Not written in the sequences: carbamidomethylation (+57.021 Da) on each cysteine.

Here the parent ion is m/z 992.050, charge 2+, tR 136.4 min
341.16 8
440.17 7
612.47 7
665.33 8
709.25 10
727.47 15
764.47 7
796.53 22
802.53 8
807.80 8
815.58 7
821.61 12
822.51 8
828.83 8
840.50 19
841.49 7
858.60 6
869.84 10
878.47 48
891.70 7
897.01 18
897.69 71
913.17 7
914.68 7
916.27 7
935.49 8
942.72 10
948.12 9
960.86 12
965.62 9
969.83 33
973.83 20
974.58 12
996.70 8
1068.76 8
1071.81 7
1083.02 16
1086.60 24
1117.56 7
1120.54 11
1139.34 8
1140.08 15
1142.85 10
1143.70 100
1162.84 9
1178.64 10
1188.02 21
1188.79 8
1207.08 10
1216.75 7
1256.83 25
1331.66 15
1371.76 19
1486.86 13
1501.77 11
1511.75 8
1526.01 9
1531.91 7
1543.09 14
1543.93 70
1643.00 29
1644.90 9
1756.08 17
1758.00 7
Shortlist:
* VQLVGDDLFVTNTEILAK[+8.0142] (firm, 99%)
Molecular formula: C83[13C]6H147N19[15N]2O29; Share of listed intensity explained: 54%; Source protein: Enolase (eno, A6QF85); Position in protein: 313-330; Organism: Staphylococcus aureus; Residues whose order the peaks leave open: N12-E14, A17-K18
What each peak is: y10 at 1143.70, y8 at 897.69, y14 at 1543.93, y16++ at 878.47, y15 at 1643.00, y11 at 1256.83, b10 at 1086.60, y7 at 796.53, b8 at 840.50, y12 at 1371.76, y16 at 1756.08, b7 at 727.47, y13 at 1486.86, y17++ at 942.72, b15 at 1644.90, b10-H2O at 1068.76, y9 at 996.70, b16 at 1758.00, b6 at 612.47, b8 isotope at 841.49, b14 at 1531.91

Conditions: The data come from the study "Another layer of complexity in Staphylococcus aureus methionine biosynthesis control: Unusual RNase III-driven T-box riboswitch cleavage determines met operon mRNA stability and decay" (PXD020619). The biological source of the sample is Staphylococcus aureus subsp. aureus str. Newman. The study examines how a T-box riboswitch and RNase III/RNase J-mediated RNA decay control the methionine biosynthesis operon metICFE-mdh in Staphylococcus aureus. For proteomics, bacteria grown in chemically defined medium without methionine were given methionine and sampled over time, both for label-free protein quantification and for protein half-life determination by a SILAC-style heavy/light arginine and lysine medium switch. Cleavage enzyme: trypsin. Fragmentation used: CID. Fragment m/z values are accurate only to about 0.5.